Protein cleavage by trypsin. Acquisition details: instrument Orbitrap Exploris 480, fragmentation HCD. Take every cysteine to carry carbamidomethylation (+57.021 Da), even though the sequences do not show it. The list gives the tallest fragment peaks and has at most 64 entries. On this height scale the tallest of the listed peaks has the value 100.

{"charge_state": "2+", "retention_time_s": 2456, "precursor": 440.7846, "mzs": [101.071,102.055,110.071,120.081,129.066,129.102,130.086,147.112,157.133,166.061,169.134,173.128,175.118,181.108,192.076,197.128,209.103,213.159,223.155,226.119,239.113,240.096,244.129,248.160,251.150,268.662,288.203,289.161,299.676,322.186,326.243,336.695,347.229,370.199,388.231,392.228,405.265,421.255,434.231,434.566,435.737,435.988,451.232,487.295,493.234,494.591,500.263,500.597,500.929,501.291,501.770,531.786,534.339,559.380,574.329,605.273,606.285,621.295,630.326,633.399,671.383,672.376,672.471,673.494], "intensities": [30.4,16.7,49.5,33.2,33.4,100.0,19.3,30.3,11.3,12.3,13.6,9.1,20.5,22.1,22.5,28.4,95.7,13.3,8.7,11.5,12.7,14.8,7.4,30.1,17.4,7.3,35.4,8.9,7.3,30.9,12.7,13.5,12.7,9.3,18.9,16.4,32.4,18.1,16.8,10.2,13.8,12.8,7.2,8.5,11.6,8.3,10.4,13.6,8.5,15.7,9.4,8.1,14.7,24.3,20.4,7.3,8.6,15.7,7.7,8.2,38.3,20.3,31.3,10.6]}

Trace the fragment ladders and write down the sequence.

Neutral precursor mass: 879.555 Da, from m/z 440.7846 at charge 2+.

y-ion ladder, read starting at the C-terminus, from H2O plus a proton (19.018):
y1 147.112: +128.094 = K
y2 248.160: +101.048 = T
y3 347.229: +99.069 = V
y5 559.380: +212.151 = perhaps L/I + V (order unknown)
y6 672.471: +113.091 = L/I
From the last y ion to the whole peptide (MH+): 208.09 = perhaps A + H (order unknown)

b series, read from the N-terminus, starting from a proton (1.007):
b2 209.103: +208.096 = perhaps A + H (order unknown)
b3 322.186: +113.083 = L/I
b4 421.255: +99.069 = V
b5 534.339: +113.084 = L/I
(MH+ - H2O) less the final b ion: 328.21 = an unresolved gap

Partial sequence: <208.096>LVLVTK. Leu and Ile weigh the same, so both are written L.

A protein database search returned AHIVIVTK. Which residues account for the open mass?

Gap 208.096 -> AH (208.096)
Whole peptide: calculated 879.554 Da, measured 879.555.

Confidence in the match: firm
Peak identities:
147.112	y_1
248.160	y_2
347.229	y_3
559.380	y_5
672.471	y_6
405.265	y_7^2+
209.103	b_2
322.186	b_3
421.255	b_4
534.339	b_5
129.102	y_1-H2O
130.086	y_1-NH3
181.108	a_2
326.243	internal IVI
110.071	imm. H